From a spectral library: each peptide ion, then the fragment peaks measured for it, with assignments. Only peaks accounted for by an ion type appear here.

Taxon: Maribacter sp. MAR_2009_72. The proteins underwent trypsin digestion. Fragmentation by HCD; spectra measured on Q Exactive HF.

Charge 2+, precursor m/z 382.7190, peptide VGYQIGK
mass_to_charge: 665.356 ab: 7 assignment: y6
mass_to_charge: 349.150 ab: 9 assignment: int(GYQ)
mass_to_charge: 317.217 ab: 7 assignment: y3
mass_to_charge: 292.129 ab: 4 assignment: int(YQ)
mass_to_charge: 204.133 ab: 5 assignment: y2
mass_to_charge: 157.097 ab: 4 assignment: b2
mass_to_charge: 147.112 ab: 20 assignment: y1
mass_to_charge: 136.075 ab: 20 assignment: immonium Y
mass_to_charge: 130.086 ab: 11 assignment: y1-NH3
mass_to_charge: 129.102 ab: 28 assignment: a2
mass_to_charge: 101.071 ab: 14 assignment: immonium Q
mass_to_charge: 86.097 ab: 55 assignment: immonium L/I
mass_to_charge: 84.081 ab: 32 assignment: immonium K-NH3
mass_to_charge: 84.045 ab: 8 assignment: immonium Q-NH3
mass_to_charge: 72.081 ab: 100 assignment: immonium V
Confidence: 99%